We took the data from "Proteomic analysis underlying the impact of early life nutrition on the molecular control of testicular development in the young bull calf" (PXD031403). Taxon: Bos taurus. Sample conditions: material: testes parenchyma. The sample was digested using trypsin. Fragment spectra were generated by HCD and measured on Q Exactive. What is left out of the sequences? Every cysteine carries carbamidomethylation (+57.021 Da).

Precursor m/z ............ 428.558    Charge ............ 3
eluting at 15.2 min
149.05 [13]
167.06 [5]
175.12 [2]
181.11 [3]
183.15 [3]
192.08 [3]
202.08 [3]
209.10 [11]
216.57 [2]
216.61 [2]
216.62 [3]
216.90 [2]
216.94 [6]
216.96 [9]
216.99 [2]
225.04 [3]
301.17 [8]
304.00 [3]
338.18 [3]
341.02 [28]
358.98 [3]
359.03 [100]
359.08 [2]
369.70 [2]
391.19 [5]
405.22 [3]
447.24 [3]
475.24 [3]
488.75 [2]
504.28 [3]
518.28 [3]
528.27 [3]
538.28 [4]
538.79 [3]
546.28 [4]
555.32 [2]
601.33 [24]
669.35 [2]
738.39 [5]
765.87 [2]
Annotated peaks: 601.33 -> y5, 209.10 -> b2, 301.17 -> y5++, 391.19 -> y3, 738.39 -> y6, 538.28 -> y9++, 546.28 -> b5, 181.11 -> a2, 447.24 -> b8++, 518.28 -> a5, 475.24 -> internal HVTH, 528.27 -> b5-H2O, 504.28 -> y4, 338.18 -> internal HVT, 369.70 -> y6++, 175.12 -> y1, 488.75 -> y8++
Ranking:
1) AHVTHHPISER - 0.99
Modifications: none
Molecular formula: C55H86N20O16
Calculated monoisotopic mass: 1282.6531 Da
Explained intensity: 30%
Precursor neutral mass: 1282.652 Da